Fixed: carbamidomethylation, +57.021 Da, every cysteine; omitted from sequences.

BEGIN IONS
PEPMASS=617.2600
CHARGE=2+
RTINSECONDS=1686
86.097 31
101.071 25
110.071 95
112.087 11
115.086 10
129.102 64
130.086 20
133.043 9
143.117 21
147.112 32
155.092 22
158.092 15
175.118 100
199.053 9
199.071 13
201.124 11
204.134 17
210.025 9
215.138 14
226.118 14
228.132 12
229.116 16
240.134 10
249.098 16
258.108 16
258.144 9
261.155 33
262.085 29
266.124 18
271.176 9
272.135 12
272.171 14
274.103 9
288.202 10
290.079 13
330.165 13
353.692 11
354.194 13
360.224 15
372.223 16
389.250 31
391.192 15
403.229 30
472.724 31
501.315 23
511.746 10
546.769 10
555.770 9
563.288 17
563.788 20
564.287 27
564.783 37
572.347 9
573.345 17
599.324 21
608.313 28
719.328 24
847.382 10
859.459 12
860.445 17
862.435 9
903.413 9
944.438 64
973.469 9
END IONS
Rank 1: CEPQNVDSER [high]
Modified residues: only the fixed ones
Mass error: -3.0 ppm
Matched intensity: 26%
Bonds covered: 5 of 9
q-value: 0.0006
Source protein: BMP/retinoic acid-inducible neural-specific protein 1 (Brinp1, Q920P3)
Protein's organism: Mus musculus
Order not shown by the fragments: C1-E2, N5-D7, S8-E9
Annotation: 175.118 y1, 944.438 y8, 472.724 y8 2+, 262.085 a2, 101.071 immonium Q, 719.328 y6, 391.192 y3, 158.092 y1-NH3, 290.079 b2, 112.087 immonium R-NH3, 847.382 y7, 133.043 a1

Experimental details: The sample under study is from Mus musculus. The sample: genotype: wild type. The digest was prepared with trypsin. Fragmentation was carried out by HCD, with Q Exactive Plus as the instrument.